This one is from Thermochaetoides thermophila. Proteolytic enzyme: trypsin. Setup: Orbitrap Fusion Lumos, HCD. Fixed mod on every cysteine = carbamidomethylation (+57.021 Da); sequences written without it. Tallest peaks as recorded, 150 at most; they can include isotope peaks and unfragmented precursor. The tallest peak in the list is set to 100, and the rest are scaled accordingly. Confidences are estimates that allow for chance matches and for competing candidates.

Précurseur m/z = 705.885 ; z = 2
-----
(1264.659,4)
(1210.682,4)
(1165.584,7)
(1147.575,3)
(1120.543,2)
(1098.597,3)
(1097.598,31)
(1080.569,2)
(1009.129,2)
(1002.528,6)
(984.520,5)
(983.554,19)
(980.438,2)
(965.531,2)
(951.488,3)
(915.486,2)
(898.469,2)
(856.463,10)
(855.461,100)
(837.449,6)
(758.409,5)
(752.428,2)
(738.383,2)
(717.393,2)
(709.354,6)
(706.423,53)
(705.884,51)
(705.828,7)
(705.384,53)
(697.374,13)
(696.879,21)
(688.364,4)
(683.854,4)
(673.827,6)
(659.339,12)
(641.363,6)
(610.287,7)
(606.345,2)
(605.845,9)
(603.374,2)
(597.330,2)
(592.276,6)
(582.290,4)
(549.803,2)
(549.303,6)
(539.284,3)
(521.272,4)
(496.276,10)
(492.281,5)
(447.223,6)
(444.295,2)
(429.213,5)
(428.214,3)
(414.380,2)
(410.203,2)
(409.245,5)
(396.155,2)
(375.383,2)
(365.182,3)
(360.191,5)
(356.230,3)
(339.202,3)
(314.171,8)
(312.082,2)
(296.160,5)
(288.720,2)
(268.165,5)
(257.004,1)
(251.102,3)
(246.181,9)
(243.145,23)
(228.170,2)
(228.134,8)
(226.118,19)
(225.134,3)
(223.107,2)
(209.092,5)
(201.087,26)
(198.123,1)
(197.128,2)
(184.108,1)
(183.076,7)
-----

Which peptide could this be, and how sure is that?
EAINKPVYSYVK
Probability correct: 0.99
Runners-up: none in contention

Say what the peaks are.
855.461	y7
705.884	precursor(2+)
1097.598	y9
201.087	b2
243.145	int. NK
696.879	precursor-18(2+)
983.554	y8
697.374	precursor-18(2+) 13C
659.339	y5
856.463	y7 13C
496.276	y4
246.181	y2
605.845	y10(2+)
228.134	int. IN
314.171	b3
610.287	int. PVYSY
183.076	b2-18
1165.584	b10
709.354	int. PVYSYV
447.223	int. PVYS
837.449	y7-18
1002.528	b9
641.363	y11(2+)
549.303	y9(2+)
492.281	y8(2+)
409.245	y3
360.191	int. PVY
984.520	b9-18
296.160	b3-18
758.409	y6
1210.682	y10
1264.659	b11
1098.597	y9 13C
356.230	int. INK
539.284	b5-17
251.102	int. YS
428.214	b4
1147.575	b10-18
752.428	b7
915.486	b8
1080.569	y9-17
410.203	b4-18
597.330	y10-17(2+)
606.345	y10(2+) 13C
549.803	y9(2+) 13C
228.170	y2-18
898.469	b8-17
197.128	int. PV
223.107	int. YS-28